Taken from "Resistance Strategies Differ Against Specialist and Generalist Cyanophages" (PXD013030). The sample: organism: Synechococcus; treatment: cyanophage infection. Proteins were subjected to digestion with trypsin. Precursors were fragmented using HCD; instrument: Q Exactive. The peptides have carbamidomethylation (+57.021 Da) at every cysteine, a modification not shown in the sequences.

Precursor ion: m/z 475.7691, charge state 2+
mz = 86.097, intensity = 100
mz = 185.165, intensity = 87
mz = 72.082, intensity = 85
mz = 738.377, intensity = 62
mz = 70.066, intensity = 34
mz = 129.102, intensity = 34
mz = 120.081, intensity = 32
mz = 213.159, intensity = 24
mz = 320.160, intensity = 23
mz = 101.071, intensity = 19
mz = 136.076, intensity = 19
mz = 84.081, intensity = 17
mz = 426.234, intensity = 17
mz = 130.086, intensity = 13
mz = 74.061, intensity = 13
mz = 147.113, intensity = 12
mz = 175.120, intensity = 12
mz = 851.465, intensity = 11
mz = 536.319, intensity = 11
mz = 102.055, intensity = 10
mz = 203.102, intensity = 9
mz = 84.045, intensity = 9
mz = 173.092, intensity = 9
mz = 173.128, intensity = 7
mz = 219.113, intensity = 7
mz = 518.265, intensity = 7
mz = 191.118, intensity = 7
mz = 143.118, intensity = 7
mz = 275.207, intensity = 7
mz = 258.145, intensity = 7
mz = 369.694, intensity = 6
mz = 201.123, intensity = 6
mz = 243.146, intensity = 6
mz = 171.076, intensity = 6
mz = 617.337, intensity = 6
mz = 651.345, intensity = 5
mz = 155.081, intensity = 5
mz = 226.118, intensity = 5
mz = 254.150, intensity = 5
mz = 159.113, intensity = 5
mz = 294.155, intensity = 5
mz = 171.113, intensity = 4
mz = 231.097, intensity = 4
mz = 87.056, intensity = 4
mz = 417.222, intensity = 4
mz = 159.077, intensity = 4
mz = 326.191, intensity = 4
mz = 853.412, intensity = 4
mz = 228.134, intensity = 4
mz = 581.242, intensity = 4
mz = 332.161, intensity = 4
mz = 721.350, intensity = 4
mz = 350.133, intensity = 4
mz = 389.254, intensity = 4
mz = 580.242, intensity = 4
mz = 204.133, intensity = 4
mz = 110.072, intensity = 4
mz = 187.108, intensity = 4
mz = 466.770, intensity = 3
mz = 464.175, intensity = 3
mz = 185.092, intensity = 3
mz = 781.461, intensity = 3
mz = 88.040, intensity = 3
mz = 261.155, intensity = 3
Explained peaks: 72.082 = immonium V, 84.081 = immonium K-NH3, 86.097 = immonium L/I, 87.056 = immonium N, 88.040 = immonium D, 120.081 = immonium F, 129.102 = y1-H2O, 130.086 = y1-NH3, 147.113 = y1, 173.128 = LS-CO internal, 185.165 = a2, 201.123 = LS internal, 213.159 = b2, 243.146 = NK internal, 275.207 = y2, 350.133 = SDF internal, 369.694 = y6²⁺, 389.254 = y3, 426.234 = y7²⁺, 464.175 = SDFN internal, 536.319 = y4, 651.345 = y5, 721.350 = y6-NH3, 738.377 = y6, 851.465 = y7
Possible peptides: {"VLSDFNKK": "99%"}
Formula: C43H71N11O13
Theoretical neutral mass: 949.5233 Da
Error: +0.4 ppm
Matched intensity: 66%
Bonds covered: 7 of 7
Specificity: one end was not made by the enzyme
Order not shown by the fragments: none